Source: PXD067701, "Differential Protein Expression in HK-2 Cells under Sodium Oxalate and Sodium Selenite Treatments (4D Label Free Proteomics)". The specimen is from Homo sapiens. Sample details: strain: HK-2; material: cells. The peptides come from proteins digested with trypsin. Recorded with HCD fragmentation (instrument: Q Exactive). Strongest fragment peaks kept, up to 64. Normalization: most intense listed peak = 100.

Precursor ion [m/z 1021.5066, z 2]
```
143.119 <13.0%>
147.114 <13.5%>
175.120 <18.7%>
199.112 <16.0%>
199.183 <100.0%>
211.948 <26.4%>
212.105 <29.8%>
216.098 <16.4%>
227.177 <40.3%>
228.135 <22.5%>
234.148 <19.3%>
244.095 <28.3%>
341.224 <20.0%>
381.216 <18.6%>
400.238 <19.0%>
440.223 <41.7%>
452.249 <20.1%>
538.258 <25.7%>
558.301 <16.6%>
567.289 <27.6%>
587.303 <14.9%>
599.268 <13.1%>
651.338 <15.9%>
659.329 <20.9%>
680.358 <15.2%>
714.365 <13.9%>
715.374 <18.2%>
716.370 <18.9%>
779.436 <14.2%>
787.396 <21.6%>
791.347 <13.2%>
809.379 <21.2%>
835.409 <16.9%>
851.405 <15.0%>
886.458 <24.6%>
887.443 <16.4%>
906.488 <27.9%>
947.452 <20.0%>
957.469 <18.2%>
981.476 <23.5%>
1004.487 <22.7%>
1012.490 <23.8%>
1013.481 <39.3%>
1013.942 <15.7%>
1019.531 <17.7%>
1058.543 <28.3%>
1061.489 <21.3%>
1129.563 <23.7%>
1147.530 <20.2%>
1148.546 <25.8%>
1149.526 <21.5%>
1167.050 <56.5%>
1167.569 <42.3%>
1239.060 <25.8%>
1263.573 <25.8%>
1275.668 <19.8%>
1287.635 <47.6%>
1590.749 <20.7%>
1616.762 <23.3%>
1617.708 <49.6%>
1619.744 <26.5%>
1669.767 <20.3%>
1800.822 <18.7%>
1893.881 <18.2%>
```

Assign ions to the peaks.
147.114: y1; 234.148: y2; 381.216: y3; 452.249: y4; 567.289: y5; 680.358: y6; 779.436: y7; 981.476: y9; 1800.822: y16; 957.469: y17^2+; 587.303: b5; 1061.489: b9; 1148.546: b10; 1263.573: b11; 1590.749: b14; 1012.490: precursor-18^2+

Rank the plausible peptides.
KLSEEC[Carbamidomethyl]NSLSDVLDAFSK
Confidence: firm, 99%

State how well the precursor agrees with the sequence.
Calculated m/z 1021.4910 implies an error of +15.3 ppm.

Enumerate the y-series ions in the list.
y1, y2, y3, y4, y5, y6, y7, y9, y16 and y17.